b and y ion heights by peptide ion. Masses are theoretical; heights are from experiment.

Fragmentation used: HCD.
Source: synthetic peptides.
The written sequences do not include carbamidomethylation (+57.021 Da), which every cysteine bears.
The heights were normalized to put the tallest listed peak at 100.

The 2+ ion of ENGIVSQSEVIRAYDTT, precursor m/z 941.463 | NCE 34
120.066:3.6 = y1
221.113:7.4 = y2
244.093:16.8 = b2
301.114:93.4 = b3
414.198:19.8 = b4
726.342:27.3 = y6
839.426:15.3 = y7
881.934:1.5 = b16++
938.494:19.2 = y8
1067.537:12.5 = y9
1154.569:48.6 = y10
1282.627:20.0 = y11
1312.686:2.9 = b12
1369.659:100.0 = y12
1383.723:1.7 = b13
1468.728:61.3 = y13
1581.812:3.3 = y14
1638.833:4.6 = y15
1661.813:2.2 = b15

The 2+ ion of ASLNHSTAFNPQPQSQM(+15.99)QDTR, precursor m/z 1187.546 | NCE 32
175.119:10.1 = y1
276.167:88.3 = y2
386.203:4.1 = b4
391.194:5.9 = y3
519.252:6.5 = y4
523.262:45.5 = b5
610.294:39.8 = b6
666.288:10.5 = y5
666.304:10.5 = y11++
711.342:23.4 = b7
747.360:5.6 = b14++
782.379:39.1 = b8
794.346:6.3 = y6
881.378:11.0 = y7
929.448:36.0 = b9
994.948:8.5 = y17++
1009.437:5.3 = y8
1043.490:100.0 = b10
1106.490:65.5 = y9
1108.511:10.1 = y19++
1140.543:6.4 = b11
1152.027:3.6 = y20++
1234.548:7.1 = y10
1268.602:73.6 = b12
1331.601:66.0 = y11
1445.644:19.5 = y12
1493.713:3.0 = b14
1592.712:11.8 = y13
1663.749:12.1 = y14
1764.797:9.1 = y15
1851.829:8.1 = y16

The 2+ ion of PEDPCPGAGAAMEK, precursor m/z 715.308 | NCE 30
147.113:20.7 = y1
227.103:31.6 = b2
276.155:10.1 = y2
342.130:100.0 = b3
407.196:9.3 = y3
439.182:6.2 = b4
478.233:7.1 = y4
496.220:9.2 = y10++
544.747:30.4 = y11++
599.213:19.6 = b5
602.260:11.8 = y12++
606.292:19.7 = y6
677.329:32.9 = y7
734.350:9.2 = y8
831.403:93.8 = y9
991.434:12.6 = y10
1023.420:5.7 = b11
1088.486:68.7 = y11
1203.513:27.3 = y12

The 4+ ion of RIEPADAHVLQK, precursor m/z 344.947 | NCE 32
147.113:27.0 = y1
270.192:100.0 = b2
275.171:8.1 = y2
312.695:12.8 = y5++
326.850:2.6 = y9+++
348.214:7.5 = y6++
388.255:14.3 = y3
399.235:54.8 = b3
405.727:8.4 = y7++
441.246:8.2 = y8++
487.324:12.1 = y4
489.772:2.2 = y9++
496.288:3.9 = b4
624.383:7.5 = y5
695.420:3.7 = y6
810.447:5.8 = y7
881.484:6.3 = y8

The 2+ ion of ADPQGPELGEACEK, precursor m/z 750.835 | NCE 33
147.113:6.1 = y1
187.071:4.6 = b2
276.155:5.1 = y2
284.124:5.3 = b3
412.183:4.5 = b4
436.186:13.4 = y3
469.204:11.8 = b5
507.223:22.0 = y4
516.737:5.8 = y9++
545.248:1.5 = y10++
566.257:0.8 = b6
609.277:4.9 = y11++
636.266:6.2 = y5
657.803:100.0 = y12++
693.287:43.5 = y6
695.299:1.2 = b7
715.317:1.8 = y13++
806.371:19.3 = y7
808.384:5.1 = b8
935.414:3.9 = y8
1032.467:38.5 = y9
1089.488:89.8 = y10
1217.547:4.3 = y11
1314.599:3.3 = y12

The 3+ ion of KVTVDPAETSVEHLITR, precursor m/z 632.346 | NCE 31
175.119:14.8 = y1
228.171:14.9 = b2
272.160:2.4 = b5++
276.167:11.5 = y2
320.200:11.8 = y5++
329.218:4.4 = b3
356.205:2.0 = b7++
384.722:6.8 = y6++
389.251:19.0 = y3
420.727:3.2 = b8++
428.287:4.0 = b4
434.256:3.6 = y7++
477.772:6.6 = y8++
502.335:22.9 = y4
528.296:16.7 = y9++
543.314:22.7 = b5
592.817:4.8 = y10++
628.336:6.1 = y11++
628.822:3.2 = b12++
639.394:26.6 = y5
676.862:100.0 = y12++
697.352:8.1 = b13++
711.404:11.9 = b7
734.376:41.7 = y13++
753.894:7.9 = b14++
768.436:33.7 = y6
783.910:8.4 = y14++
834.434:44.9 = y15++
840.446:9.4 = b8
867.505:12.9 = y7
883.968:17.4 = y16++
941.494:3.8 = b9
954.537:17.8 = y8
1028.526:6.0 = b10
1055.584:23.8 = y9
1184.627:7.9 = y10
1255.664:3.6 = y11
1256.637:4.2 = b12
1352.717:9.9 = y12
1467.744:4.6 = y13

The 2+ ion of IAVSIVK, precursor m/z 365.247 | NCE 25
147.113:5.8 = y1
185.128:32.7 = b2
223.652:0.1 = y4++
246.181:14.1 = y2
273.186:1.3 = y5++
284.197:1.4 = b3
308.705:0.2 = y6++
359.265:4.1 = y3
371.229:7.0 = b4
446.297:20.2 = y4
484.313:0.5 = b5
545.366:76.5 = y5
616.403:100.0 = y6

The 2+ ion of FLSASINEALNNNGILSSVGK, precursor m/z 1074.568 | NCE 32
147.113:44.8 = y1
204.134:89.0 = y2
261.160:56.3 = b2
303.203:36.3 = y3
348.192:33.5 = b3
390.235:38.2 = y4
477.267:84.6 = y5
506.261:27.4 = b5
590.351:83.4 = y6
760.456:38.0 = y8
988.542:43.3 = y10
1046.552:49.8 = b10
1102.585:100.0 = y11
1215.669:57.0 = y12
1286.706:75.0 = y13
1415.749:37.6 = y14
1529.792:87.4 = y15
1558.786:25.7 = b15
1642.876:21.7 = y16